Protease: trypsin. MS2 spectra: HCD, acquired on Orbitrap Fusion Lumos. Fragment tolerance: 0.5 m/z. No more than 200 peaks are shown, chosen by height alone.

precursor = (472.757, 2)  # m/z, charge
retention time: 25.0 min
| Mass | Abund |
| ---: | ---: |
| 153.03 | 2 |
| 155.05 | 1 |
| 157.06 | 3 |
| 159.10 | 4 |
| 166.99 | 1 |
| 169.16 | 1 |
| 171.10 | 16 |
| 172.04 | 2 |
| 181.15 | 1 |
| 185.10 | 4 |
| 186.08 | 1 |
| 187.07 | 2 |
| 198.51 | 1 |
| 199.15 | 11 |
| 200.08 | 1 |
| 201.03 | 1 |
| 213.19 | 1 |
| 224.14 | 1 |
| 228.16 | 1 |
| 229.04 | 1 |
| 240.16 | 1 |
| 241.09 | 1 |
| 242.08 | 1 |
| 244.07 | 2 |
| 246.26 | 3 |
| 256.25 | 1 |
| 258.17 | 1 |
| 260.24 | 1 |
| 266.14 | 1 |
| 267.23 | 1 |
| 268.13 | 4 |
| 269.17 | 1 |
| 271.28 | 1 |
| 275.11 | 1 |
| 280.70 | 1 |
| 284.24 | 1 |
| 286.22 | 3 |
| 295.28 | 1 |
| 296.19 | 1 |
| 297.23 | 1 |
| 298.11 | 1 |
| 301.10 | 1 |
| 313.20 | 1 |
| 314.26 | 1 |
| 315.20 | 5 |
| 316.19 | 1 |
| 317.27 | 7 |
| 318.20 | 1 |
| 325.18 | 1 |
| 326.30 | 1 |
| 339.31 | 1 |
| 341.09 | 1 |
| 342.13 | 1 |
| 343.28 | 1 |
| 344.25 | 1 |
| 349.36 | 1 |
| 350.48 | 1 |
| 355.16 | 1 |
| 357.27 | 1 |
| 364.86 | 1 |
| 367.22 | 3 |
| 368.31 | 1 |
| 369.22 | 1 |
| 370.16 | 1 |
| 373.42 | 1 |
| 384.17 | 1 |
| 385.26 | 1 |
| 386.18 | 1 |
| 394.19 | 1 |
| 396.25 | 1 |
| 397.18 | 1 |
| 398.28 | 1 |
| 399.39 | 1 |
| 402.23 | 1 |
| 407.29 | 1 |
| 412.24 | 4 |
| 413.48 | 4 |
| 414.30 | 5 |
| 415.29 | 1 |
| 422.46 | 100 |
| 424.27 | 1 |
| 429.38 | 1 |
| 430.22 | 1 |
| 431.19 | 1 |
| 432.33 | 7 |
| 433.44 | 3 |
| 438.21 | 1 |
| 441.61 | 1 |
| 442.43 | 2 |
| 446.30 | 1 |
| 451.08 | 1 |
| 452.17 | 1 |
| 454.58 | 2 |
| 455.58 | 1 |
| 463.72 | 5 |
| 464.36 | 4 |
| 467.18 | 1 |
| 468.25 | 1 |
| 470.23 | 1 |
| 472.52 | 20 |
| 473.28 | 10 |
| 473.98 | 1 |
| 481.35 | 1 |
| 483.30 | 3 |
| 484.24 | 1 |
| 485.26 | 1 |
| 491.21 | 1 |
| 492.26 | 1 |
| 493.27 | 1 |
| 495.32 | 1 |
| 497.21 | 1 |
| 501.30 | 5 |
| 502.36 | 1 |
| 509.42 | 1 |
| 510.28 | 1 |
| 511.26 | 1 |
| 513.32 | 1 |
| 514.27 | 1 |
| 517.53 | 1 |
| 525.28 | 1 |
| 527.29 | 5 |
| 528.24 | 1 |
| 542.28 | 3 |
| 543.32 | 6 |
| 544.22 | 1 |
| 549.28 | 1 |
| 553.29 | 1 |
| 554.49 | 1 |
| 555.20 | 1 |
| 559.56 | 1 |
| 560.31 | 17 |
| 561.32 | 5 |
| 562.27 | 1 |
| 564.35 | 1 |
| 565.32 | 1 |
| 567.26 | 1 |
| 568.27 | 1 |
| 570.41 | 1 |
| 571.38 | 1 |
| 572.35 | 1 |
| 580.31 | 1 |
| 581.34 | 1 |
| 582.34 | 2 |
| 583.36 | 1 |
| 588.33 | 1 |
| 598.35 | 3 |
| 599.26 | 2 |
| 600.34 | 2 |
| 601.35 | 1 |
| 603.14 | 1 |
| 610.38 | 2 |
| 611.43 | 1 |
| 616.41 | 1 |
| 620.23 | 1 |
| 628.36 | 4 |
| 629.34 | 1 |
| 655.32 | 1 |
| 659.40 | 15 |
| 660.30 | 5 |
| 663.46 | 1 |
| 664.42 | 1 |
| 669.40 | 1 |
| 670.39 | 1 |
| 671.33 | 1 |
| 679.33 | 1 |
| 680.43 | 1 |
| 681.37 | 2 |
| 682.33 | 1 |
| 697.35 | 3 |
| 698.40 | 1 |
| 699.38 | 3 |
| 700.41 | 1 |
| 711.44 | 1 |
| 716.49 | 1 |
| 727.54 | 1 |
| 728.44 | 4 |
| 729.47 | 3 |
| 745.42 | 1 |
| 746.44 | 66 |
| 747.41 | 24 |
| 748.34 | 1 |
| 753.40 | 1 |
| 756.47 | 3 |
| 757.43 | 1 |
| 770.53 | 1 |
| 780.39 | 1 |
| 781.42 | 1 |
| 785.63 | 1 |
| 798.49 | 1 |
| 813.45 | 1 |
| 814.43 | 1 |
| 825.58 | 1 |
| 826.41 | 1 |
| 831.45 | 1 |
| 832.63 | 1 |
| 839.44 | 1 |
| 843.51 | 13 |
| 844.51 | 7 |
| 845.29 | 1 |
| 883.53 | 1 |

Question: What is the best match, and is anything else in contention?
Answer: TPSVQDAVK
Posterior probability: 0.99
Other possibilities: none close

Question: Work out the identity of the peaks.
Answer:
y8 2+ 422.46
y7 746.44
y7 isotope 747.41
y5 560.31
a2 171.10
y6 659.40
y8 843.51
b2 199.15
y3 317.27
y8 isotope 844.51
y4 432.33
y5-NH3 543.32
y6 isotope 660.30
y5 isotope 561.32
y4-H2O 414.30
y7-H2O 728.44
b3-H2O 268.13
b6 628.36
b3 286.22
y2 246.26
y5-H2O 542.28
b4-H2O 367.22
b7 699.38
b7-H2O 681.37
a6 600.34
y5-NH3 isotope 544.22
b7-H2O isotope 682.33
b7 isotope 700.41
b6 isotope 629.34
y4-H2O isotope 415.29

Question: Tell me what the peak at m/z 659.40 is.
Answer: The signal at m/z 659.40 corresponds to y6, namely the last 6 residues (VQDAVK), charge 1+.

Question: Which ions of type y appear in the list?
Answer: y2, y3, y4, y5, y6, y7 and y8.

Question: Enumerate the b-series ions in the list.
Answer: b2, b3, b6 and b7.